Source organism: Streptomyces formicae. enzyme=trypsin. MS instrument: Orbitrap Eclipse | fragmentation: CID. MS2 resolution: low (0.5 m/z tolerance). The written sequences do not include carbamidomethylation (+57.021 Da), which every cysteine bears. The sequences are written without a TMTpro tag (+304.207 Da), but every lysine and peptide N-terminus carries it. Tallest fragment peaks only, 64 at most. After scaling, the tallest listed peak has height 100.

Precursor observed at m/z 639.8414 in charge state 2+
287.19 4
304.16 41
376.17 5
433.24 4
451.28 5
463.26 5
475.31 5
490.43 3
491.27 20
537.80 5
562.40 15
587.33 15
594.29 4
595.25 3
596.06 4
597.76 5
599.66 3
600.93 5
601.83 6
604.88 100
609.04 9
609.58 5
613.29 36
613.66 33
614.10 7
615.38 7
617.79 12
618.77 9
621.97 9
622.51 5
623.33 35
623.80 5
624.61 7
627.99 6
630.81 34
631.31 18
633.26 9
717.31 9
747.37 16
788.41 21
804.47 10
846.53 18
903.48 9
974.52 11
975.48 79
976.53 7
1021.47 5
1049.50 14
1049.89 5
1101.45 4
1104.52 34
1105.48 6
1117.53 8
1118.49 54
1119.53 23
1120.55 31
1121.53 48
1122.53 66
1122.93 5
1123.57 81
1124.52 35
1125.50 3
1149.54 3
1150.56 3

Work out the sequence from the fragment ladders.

The neutral mass of the precursor (m/z 639.8414, 2+) is 1277.668 Da.

y series, reading in from the C-terminus, initial value water plus a proton (19.018):
y2 304.16: +285.14 = a gap, perhaps E + R, or V + W
y3 433.24: +129.08 = E
y? 717.31: +284.07 = a gap, perhaps F + H, or H + M(+15.99), or Q + R
y? 788.41: +71.10 = A
Between the last y ion and the whole peptide (MH+): 490.27 = W with the terminal +304.21

Start at 1.007 (a proton) and follow the b series from the N-terminus:
b1 491.27: +490.26 = W with the terminal +304.21
b2 562.40: +71.13 = A
b4 747.37: +184.97 = a gap, perhaps A + N, or G + Q
b5 846.53: +99.16 = V
b6 975.48: +128.95 = E
b7 1104.52: +129.04 = E
Subtracting water and the last b ion from MH+: 156.14 = R

Reading, N- to C-terminus: WA[gap 184.97]VEER (unresolved stretches are given as masses).

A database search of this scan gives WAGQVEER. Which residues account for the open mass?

The gap of 184.97 is GQ, calculated 185.080.
Peptide mass: 1277.669 Da (calculated).

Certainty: very strong, 99%
Assignments: {"287.19": "y2-NH3", "304.16": "y2", "433.24": "y3", "463.26": "a1", "491.27": "b1", "562.40": "b2", "630.81": "parent-H2O++", "717.31": "y6", "747.37": "b4", "788.41": "y7", "846.53": "b5", "975.48": "b6", "976.53": "b6 M+1", "1104.52": "b7", "1105.48": "b7 M+1"}